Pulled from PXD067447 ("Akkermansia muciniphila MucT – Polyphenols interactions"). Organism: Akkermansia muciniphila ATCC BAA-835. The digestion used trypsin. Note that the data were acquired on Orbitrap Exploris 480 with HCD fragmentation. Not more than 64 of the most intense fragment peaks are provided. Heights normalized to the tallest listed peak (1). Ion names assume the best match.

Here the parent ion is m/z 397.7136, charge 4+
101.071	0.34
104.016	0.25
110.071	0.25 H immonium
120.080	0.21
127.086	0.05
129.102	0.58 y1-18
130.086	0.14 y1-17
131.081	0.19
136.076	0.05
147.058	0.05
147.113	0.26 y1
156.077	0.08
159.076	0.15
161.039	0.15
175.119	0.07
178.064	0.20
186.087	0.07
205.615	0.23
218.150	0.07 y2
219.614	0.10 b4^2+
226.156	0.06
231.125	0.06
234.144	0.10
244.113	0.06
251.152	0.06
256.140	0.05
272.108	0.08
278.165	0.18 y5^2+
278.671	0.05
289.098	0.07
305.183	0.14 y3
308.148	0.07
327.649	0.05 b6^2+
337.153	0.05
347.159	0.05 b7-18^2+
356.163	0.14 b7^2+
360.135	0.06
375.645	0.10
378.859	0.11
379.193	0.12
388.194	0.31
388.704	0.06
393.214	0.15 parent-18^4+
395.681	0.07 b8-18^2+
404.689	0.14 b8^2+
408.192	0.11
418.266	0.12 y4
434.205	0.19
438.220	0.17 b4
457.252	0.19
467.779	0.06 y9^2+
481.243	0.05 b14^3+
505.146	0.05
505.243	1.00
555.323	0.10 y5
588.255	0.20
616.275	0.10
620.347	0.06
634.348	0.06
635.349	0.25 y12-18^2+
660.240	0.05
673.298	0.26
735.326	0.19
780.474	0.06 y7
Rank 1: GRSHTDGPPKHLSAK 0.99
Calculated monoisotopic mass: 1586.8277 Da
Error: -1.5 ppm
Matched intensity: 34%
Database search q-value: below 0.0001
Source protein: DUF4332 domain-containing protein (Amuc_0292, B2UMS8)
Location: 108-122
Species: Akkermansia muciniphila
Precursor neutral mass: 1586.825 Da
Order taken from the database: G1-H4, T5-D6, P9-K10